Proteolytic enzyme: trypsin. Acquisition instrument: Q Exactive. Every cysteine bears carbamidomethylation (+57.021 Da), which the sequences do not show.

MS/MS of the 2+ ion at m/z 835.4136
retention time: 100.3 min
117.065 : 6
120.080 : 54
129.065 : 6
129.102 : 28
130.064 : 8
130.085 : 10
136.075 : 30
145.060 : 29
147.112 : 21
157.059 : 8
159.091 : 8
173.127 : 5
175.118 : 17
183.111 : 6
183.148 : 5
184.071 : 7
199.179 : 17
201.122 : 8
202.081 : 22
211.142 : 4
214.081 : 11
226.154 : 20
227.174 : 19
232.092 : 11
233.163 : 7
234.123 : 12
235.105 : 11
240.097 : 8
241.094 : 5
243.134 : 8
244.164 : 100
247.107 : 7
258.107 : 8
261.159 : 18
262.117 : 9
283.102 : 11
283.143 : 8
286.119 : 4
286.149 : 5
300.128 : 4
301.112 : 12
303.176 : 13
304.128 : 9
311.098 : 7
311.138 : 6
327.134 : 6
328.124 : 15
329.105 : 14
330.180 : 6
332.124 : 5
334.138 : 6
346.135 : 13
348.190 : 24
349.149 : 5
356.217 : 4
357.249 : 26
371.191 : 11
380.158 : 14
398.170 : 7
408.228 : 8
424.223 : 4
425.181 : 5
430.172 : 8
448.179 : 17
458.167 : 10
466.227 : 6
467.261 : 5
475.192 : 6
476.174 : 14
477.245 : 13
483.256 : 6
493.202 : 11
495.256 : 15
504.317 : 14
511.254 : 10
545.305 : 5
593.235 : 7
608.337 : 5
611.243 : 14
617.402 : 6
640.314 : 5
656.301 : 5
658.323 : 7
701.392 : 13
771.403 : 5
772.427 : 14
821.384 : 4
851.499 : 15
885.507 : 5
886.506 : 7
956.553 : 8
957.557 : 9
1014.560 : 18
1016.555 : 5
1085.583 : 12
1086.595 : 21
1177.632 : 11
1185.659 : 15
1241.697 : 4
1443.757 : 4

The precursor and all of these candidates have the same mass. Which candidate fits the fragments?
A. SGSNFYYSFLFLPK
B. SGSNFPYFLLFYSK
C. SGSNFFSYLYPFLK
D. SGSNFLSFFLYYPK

Choose A, SGSNFYYSFLFLPK. b and y ions that find a matching peak: 12 for A, 6 for B, 7 for C and 7 for D.

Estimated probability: 99%
Matched peaks:
244.16	y2
120.08	imm. F
136.08	imm. Y
145.06	b2
129.10	y1-H2O
357.25	y3
348.19	internal-SFL
147.11	y1
226.15	y2-H2O
1014.56	y8
851.50	y7
328.12	b4-H2O
495.26	internal-SFLF
504.32	y4
380.16	internal-YSF-H2O
476.17	b5-NH3
329.11	b4-NH3
346.14	b4
493.20	b5
1177.63	y9
232.09	b3
214.08	b3-H2O
511.25	internal-YSFL
130.09	y1-NH3
408.23	internal-FLF
398.17	internal-YSF
330.18	internal-SFL-H2O
117.07	a2
475.19	b5-H2O
617.40	y5
349.15	internal-SNF
425.18	internal-NFY
Probably co-isolated: ILEQVEALAGVLEQR [z=2] - y1 175.12, b2 227.17, y2 303.18, b3 356.22, y4 545.31, y6 701.39, y7 772.43, y8 885.51, y9 956.55